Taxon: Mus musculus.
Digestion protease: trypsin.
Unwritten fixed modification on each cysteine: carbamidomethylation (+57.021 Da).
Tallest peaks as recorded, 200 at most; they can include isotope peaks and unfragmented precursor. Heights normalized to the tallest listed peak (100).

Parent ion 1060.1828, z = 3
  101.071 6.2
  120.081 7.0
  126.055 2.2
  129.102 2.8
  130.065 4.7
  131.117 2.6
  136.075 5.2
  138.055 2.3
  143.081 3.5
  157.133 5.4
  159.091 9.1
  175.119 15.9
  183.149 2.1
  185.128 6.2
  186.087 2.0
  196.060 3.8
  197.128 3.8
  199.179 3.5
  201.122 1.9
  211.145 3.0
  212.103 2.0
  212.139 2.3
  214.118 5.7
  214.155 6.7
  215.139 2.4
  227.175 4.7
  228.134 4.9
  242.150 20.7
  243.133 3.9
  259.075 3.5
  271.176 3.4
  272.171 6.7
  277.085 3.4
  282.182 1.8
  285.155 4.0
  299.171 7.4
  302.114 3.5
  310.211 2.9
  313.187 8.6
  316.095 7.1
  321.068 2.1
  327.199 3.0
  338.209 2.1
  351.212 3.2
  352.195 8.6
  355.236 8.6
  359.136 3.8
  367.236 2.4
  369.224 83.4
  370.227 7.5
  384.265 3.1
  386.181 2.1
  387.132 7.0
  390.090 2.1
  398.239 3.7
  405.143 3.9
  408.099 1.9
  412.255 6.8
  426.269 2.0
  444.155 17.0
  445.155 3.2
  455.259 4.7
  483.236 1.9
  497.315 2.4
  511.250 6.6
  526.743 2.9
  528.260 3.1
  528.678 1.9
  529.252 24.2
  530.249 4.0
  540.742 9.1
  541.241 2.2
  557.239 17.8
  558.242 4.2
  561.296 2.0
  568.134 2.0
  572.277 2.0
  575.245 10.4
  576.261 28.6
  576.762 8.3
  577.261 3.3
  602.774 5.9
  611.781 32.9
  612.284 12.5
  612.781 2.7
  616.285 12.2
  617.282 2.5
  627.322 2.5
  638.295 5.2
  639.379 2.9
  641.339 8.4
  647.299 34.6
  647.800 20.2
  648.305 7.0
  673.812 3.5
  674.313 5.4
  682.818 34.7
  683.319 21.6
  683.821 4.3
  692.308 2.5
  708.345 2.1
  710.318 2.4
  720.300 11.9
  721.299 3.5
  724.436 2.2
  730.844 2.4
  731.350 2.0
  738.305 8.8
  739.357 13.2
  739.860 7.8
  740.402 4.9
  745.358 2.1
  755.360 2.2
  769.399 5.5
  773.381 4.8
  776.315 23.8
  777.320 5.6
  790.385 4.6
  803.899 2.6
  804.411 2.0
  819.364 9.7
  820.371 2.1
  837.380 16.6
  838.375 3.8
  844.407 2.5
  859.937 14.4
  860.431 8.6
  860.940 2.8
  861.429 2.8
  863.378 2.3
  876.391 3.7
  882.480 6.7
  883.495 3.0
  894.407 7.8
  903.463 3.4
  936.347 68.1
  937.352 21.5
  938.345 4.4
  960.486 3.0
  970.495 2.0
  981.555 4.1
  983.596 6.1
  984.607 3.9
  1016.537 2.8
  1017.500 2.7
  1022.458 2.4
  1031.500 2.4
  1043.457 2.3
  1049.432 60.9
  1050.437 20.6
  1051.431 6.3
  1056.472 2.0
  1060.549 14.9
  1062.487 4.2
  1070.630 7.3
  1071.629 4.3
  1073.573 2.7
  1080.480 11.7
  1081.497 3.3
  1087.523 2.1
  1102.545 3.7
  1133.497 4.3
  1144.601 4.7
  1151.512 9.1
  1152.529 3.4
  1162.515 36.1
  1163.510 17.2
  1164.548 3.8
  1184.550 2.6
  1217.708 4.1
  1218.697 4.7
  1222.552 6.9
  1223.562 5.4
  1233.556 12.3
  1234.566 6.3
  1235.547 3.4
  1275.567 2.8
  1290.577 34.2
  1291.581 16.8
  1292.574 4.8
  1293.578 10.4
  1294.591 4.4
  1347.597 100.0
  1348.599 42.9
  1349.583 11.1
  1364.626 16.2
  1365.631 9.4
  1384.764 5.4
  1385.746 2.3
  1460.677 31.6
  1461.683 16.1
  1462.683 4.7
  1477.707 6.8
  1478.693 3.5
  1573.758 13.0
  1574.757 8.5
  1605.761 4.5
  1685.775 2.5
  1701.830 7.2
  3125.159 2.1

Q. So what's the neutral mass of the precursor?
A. First m/z − 1.00728, then × 3: 3177.527 Da.

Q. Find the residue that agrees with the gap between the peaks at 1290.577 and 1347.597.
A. That is a gap of 57.020, so it matches glycine (G) (residue mass 57.021).

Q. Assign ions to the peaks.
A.
y1 175.119
y2 272.171
y3 369.224
y4 529.252
y5 616.285
y6 776.315
y7 936.347
y8 1049.432
y9 1162.515
y10 1233.556
y11 1290.577
y12 1347.597
y13 1460.677
y13²⁺ 730.844
y14 1573.758
y15 1701.830
b2 277.085
b4 405.143
b6 575.245
b7 738.305
b8 837.380
b9 894.407
b10 1080.480
b11 1151.512
b12 1222.552
b13 1293.578
b14 1364.626
b15 1477.707
b16 1605.761
y3-H2O 351.212
y3-NH3 352.195
b2-H2O 259.075
b3-H2O 316.095
b4-H2O 387.132
b5-H2O 444.155
b6-CH4SO 511.250
b6-H2O 557.239
b7-CH4SO 674.313
b7-H2O 720.300
b8-CH4SO 773.381
b8-H2O 819.364
b9-H2O 876.391
b11-CH4SO 1087.523
b11-H2O 1133.497
b13-H2O 1275.567
a7 710.318
internal AA 143.081
internal AL-CO 157.133
internal AL 185.128
internal GAG 186.087
internal LL-CO 199.179
internal AAA 214.118
internal LQ-CO 214.155
internal LL 227.175
internal LGG 228.134
internal LQ 242.150
internal AAAA 285.155
internal GAGL 299.171
internal ALQ 313.187
internal CC 321.068
internal AAAL 327.199
internal LQL 355.236
internal GWAA 386.181
internal CCS-H2O 390.090
internal CCS 408.099
internal QLLG 412.255
internal ALQL 426.269
internal CCSC 568.134
imm(Q) 101.071
imm(Y) 136.075
imm(W) 159.091
y3 iso1 370.227
b5-H2O iso1 445.155
b6-H2O iso1 558.242
y5 iso1 617.282
b7-H2O iso1 721.299
y13²⁺ iso1 731.350
y6 iso1 777.320
b8-H2O iso1 820.371
y7 iso1 937.352
y8 iso1 1050.437
y8 iso2 1051.431
y9 iso1 1163.510
b12 iso1 1223.562
y10 iso1 1234.566
y11 iso1 1291.581
y11 iso2 1292.574
b13 iso1 1294.591
y12 iso1 1348.599
b14 iso1 1365.631
y13 iso1 1461.683
y13 iso2 1462.683
y14 iso1 1574.757

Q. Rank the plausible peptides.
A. EM[+15.9949]GAGLYVGWAAAALQLLGGALLCCSCPPR
Estimated confidence: 99%
Other contenders: n/a

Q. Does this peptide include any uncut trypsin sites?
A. None.

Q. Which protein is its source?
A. Claudin-3 (Cldn3, Q9Z0G9), residues 158 to 187.

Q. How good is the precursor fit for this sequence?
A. Error in ppm: +1.1 (calculated m/z 1060.1817).